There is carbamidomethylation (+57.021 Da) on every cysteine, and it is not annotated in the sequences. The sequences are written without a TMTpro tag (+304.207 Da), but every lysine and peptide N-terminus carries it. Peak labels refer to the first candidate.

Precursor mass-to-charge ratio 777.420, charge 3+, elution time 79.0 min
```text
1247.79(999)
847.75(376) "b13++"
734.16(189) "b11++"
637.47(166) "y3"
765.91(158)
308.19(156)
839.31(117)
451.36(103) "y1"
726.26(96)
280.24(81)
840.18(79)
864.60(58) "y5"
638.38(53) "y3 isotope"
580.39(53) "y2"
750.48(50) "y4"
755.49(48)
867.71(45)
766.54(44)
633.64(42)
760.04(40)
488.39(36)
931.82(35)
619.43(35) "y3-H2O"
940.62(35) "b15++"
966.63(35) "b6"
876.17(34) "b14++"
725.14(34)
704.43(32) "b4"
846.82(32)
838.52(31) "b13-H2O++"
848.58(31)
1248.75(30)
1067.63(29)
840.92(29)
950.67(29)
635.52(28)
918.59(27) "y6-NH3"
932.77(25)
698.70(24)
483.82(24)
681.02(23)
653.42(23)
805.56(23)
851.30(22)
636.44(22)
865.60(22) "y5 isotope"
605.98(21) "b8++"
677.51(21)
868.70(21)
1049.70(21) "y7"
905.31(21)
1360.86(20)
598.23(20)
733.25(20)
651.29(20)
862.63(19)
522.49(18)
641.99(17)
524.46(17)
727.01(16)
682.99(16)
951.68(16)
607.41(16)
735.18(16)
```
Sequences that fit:
- TVQAYVDEANANLGEK (prob. 99%)
Elemental formula: C89[13C]14H166N22[15N]4O34
Protein match: Elongation factor Ts (tsf, A0A5P2BH42)
Protein positions: 123-138
Residues whose order the peaks leave open: T1-A4, Y5-V6, D7-E8, N10-A11

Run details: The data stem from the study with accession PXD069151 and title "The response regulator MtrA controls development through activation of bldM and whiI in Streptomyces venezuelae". The sample material stems from Streptomyces venezuelae. Experimental condition: strain: NRRL B-65442; material: mycelium from agar colonies; time: 5 days; mixed channels: wild type and mtrA deletion, each on MYM agar and R2YE agar; genome: NZ_CP018074.1. Digestion was done with trypsin. Instrument = Orbitrap Eclipse; fragmentation = CID. Fragments were measured at unit resolution, so match them within 0.5 m/z.